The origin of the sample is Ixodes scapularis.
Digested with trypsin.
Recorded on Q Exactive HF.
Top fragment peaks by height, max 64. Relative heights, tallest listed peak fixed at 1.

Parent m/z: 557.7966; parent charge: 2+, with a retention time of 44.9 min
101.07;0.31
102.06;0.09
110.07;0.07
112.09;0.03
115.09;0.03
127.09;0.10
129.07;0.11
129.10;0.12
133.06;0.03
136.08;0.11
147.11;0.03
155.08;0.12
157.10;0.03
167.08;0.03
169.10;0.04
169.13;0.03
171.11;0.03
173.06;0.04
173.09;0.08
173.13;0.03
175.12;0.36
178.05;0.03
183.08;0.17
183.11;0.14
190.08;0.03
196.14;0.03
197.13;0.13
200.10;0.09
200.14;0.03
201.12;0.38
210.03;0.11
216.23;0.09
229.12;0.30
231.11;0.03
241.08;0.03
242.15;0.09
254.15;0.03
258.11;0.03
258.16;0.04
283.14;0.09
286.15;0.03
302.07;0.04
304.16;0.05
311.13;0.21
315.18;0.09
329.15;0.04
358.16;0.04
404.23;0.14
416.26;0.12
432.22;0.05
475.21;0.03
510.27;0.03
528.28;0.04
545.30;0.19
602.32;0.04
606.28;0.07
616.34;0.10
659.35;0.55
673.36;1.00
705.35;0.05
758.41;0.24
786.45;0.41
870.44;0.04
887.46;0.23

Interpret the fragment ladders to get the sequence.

The 2+ precursor ion, m/z 557.7966, has neutral mass 1113.579 Da.

y series, read from the C-terminus, starting from water plus a proton (19.018):
y1 175.12: +156.10 = R
y2 304.16: +129.04 = E
y3 432.22: +128.06 = Q
y4 545.30: +113.08 = L/I
y5 616.34: +71.04 = A
y6 673.36: +57.02 = G
y7 786.45: +113.09 = L/I
MH+ minus the last y ion: 328.14 = an unassigned stretch

So far the sequence reads <328.14>LGALQER, with masses in place of the unread parts. Any L could be I.

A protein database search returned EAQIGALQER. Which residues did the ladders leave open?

The gap of 328.14 is EAQ, calculated 328.138.
The whole peptide comes to 1113.578 Da, against 1113.579 measured.

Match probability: 99%
Fragment annotation:
ion	m/z
Q immonium	101.07
a1	102.06
R-NH3 immonium	112.09
a2	173.09
y1	175.12
b2-H2O	183.08
internal IGA	242.15
y2-H2O	286.15
y2	304.16
b3-H2O	311.13
b3	329.15
y3	432.22
y4-NH3	528.28
y4	545.30
y5	616.34
y6	673.36
y7	786.45